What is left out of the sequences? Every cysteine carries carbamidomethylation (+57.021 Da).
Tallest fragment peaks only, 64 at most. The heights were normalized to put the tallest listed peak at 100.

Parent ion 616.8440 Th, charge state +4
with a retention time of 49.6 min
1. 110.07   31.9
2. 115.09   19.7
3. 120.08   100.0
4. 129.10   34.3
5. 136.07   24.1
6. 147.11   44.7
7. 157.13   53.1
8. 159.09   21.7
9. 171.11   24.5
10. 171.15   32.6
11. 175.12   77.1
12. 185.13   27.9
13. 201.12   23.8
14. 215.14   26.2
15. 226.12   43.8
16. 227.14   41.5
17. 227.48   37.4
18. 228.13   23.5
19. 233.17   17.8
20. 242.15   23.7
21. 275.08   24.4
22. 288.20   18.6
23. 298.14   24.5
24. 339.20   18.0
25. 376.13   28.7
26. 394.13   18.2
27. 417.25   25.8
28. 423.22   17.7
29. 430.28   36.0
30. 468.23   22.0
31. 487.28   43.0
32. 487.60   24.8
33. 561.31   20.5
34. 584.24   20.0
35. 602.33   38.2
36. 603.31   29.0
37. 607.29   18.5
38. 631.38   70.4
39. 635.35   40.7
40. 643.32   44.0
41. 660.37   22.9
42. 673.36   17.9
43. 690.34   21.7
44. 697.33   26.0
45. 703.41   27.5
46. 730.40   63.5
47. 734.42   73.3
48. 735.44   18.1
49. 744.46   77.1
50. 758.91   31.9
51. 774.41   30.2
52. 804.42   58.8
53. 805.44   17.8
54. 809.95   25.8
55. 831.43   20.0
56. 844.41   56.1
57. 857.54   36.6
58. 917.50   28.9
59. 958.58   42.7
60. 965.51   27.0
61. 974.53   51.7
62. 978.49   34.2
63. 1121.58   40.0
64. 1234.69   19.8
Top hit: VVEHLGVLTGPQLFSLNKDELR
ID confidence: 99%
Modifications: none | Formula: C111H182N30O33 | Precursor error: -0.7 ppm | Matched intensity: 33% | Observed mass: 2463.347 Da | Order not shown by the fragments: V1-G6, L8-T9, P11-Q12, S15-L16, K18-D19
Peak assignments: y1+ at 175.12, y2+ at 288.20, y3+ at 417.25, y5+ at 660.37, y6+ at 774.41, y8+ at 974.53, y9+ at 1121.58, y9++ at 561.31, y10+ at 1234.69, y12++ at 730.40, y13++ at 758.91, b6+ at 635.35, b7+ at 734.42, y11-NH3++ at 673.36, a2+ at 171.15, internal PQL at 339.20, H immonium at 110.07, F immonium at 120.08

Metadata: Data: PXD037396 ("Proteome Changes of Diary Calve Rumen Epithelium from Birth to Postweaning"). The sample comes from Bos taurus. Experimental condition: strain: Holstein; material: rumen epithelium. The proteins underwent trypsin digestion. Note that the data were acquired on Q Exactive HF with HCD fragmentation.